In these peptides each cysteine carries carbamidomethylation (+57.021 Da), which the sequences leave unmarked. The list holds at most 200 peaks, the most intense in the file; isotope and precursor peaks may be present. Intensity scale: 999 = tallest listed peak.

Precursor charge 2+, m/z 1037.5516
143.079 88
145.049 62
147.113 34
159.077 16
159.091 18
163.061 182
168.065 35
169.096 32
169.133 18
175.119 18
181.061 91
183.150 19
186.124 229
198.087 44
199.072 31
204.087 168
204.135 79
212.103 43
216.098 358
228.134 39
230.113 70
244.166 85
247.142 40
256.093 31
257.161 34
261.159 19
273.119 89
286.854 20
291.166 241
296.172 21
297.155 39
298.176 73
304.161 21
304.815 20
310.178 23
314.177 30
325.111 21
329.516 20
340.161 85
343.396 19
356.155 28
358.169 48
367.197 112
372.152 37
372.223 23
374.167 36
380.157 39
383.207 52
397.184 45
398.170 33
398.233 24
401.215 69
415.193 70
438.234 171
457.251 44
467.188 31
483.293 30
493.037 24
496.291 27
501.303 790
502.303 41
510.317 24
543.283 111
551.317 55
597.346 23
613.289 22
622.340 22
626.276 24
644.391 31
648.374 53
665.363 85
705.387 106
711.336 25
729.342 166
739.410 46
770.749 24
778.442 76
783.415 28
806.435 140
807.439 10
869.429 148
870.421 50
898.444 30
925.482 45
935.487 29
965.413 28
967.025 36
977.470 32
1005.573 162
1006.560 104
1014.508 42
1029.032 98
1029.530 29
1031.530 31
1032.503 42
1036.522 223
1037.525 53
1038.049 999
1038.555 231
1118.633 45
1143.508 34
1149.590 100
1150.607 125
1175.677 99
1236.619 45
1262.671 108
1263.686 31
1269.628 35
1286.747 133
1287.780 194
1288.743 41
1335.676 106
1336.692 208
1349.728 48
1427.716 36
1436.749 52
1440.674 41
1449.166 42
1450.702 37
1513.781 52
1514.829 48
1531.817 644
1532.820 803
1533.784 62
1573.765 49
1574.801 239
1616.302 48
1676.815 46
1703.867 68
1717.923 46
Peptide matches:
- AASQGKPVWITETGFPLSGK - 99%
Calculated mass: 2073.0895 Da; Error: -0.4 ppm; Share of listed intensity explained: 40%; Cleavages seen: 15 of 19; From protein: Probable glucan endo-1,3-beta-glucosidase eglC (SMACR_00971, A0A8S8ZLF7); Protein positions: 233-252; Organism: Sordaria macrospora; Residues whose order the peaks leave open: P7-V8, I10-T11, P16-L17
Ion assignments:
y1	147.113
y2	204.135
y3	291.166
y5	501.303
y6	648.374
y7	705.387
y8	806.435
y9	935.487
y11	1149.590
y12	1335.676
y14	1531.817
b2	143.079
b3	230.113
b4	358.169
b5	415.193
b6	543.283
b8	739.410
b9	925.482
y2-H2O	186.124
y5-H2O	483.293
y14-H2O	1513.781
b3-H2O	212.103
b4-H2O	340.161
b5-H2O	397.184
b5-NH3	398.170
b7-H2O	622.340
parent-NH3++	1029.032
internal-SQG	273.119
internal-PLS	298.176
internal-PVW	383.207
internal-WIT	401.215
internal-PVWI	496.291
immonium W	159.091
y5 iso1	502.303
y8 iso1	807.439
parent-NH3++ iso1	1029.530
y14 iso1	1532.820

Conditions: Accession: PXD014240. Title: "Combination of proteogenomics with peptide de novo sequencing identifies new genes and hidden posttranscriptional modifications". The sample derives from Sordaria macrospora. The enzyme used for digestion was trypsin.